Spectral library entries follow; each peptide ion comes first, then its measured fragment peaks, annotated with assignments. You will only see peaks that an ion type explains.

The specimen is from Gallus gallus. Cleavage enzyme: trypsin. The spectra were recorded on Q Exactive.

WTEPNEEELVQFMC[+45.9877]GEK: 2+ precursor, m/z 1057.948
1. m_z = 102.055 | y = 0.16 | label = Imm-E
2. m_z = 120.081 | y = 0.45 | label = Imm-F
3. m_z = 129.102 | y = 0.21 | label = y1-H2O+
4. m_z = 147.113 | y = 0.23 | label = y1+
5. m_z = 159.092 | y = 0.90 | label = Imm-W
6. m_z = 199.109 | y = 0.17 | label = int EP-CO
7. m_z = 212.103 | y = 0.59 | label = int PN
8. m_z = 227.103 | y = 0.38 | label = int EP
9. m_z = 260.139 | y = 0.16 | label = a2+
10. m_z = 288.135 | y = 0.25 | label = b2+
11. m_z = 333.177 | y = 0.31 | label = y3+
12. m_z = 399.167 | y = 0.56 | label = b3-H2O+
13. m_z = 470.189 | y = 0.39 | label = int EPNE
14. m_z = 482.173 | y = 0.64 | label = y4+
15. m_z = 613.213 | y = 0.43 | label = y5+
16. m_z = 712.311 | y = 0.36 | label = int PNEEEL
17. m_z = 760.283 | y = 0.64 | label = y6+
18. m_z = 841.349 | y = 0.24 | label = y14-NH3++
19. m_z = 849.859 | y = 0.51 | label = y14++
20. m_z = 871.313 | y = 0.37 | label = y7-NH3+
21. m_z = 888.342 | y = 0.94 | label = y7+
22. m_z = 987.407 | y = 0.78 | label = y8+
23. m_z = 1100.493 | y = 0.56 | label = y9+
24. m_z = 1229.531 | y = 0.56 | label = y10+
25. m_z = 1358.568 | y = 0.53 | label = y11+
26. m_z = 1698.717 | y = 1.00 | label = y14+
Confidence in the match: very strong, 99%

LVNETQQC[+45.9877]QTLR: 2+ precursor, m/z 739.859
1. m_z = 101.071 | y = 0.31 | label = Imm-Q
2. m_z = 102.053 | y = 0.20 | label = Imm-E
3. m_z = 175.119 | y = 0.57 | label = y1+
4. m_z = 389.248 | y = 0.20 | label = y3+
5. m_z = 517.307 | y = 0.16 | label = y4+
6. m_z = 666.306 | y = 0.44 | label = y5+
7. m_z = 794.364 | y = 0.57 | label = y6+
8. m_z = 905.392 | y = 0.12 | label = y7-NH3+
9. m_z = 922.422 | y = 0.62 | label = y7+
10. m_z = 1023.472 | y = 0.91 | label = y8+
11. m_z = 1152.516 | y = 0.45 | label = y9+
12. m_z = 1249.527 | y = 0.25 | label = y10-NH3+
13. m_z = 1266.555 | y = 1.00 | label = y10+
Confidence in the match: very strong, 99%

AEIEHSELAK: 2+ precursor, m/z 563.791
1. m_z = 102.056 | y = 0.64 | label = Imm-E
2. m_z = 110.072 | y = 1.00 | label = Imm-H
3. m_z = 147.111 | y = 0.90 | label = y1+
4. m_z = 218.150 | y = 0.34 | label = y2+
5. m_z = 342.687 | y = 0.20 | label = y6++
6. m_z = 463.752 | y = 0.42 | label = y8++
7. m_z = 519.266 | y = 0.15 | label = y9-H2O++
8. m_z = 528.272 | y = 0.16 | label = y9++
9. m_z = 547.312 | y = 0.43 | label = y5+
10. m_z = 684.370 | y = 0.50 | label = y6+
11. m_z = 796.343 | y = 0.28 | label = b7+
12. m_z = 813.413 | y = 0.58 | label = y7+
13. m_z = 909.430 | y = 0.21 | label = b8+
14. m_z = 926.501 | y = 0.40 | label = y8+
Confidence in the match: very strong, 99%

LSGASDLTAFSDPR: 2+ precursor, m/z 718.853
1. m_z = 120.081 | y = 0.35 | label = Imm-F
2. m_z = 175.119 | y = 0.25 | label = y1+
3. m_z = 183.116 | y = 0.08 | label = b2-H2O+
4. m_z = 201.123 | y = 0.09 | label = b2+
5. m_z = 216.098 | y = 0.06 | label = int SGA
6. m_z = 240.130 | y = 0.12 | label = b3-H2O+
7. m_z = 255.144 | y = 0.05 | label = y2-NH3+
8. m_z = 258.146 | y = 0.06 | label = b3+
9. m_z = 272.172 | y = 1.00 | label = y2+
10. m_z = 621.296 | y = 0.05 | label = y5+
11. m_z = 692.339 | y = 0.08 | label = y6+
12. m_z = 793.384 | y = 0.16 | label = y7+
13. m_z = 906.458 | y = 0.09 | label = y8+
14. m_z = 1021.486 | y = 0.07 | label = y9+
15. m_z = 1108.521 | y = 0.12 | label = y10+
Confidence in the match: very strong, 99%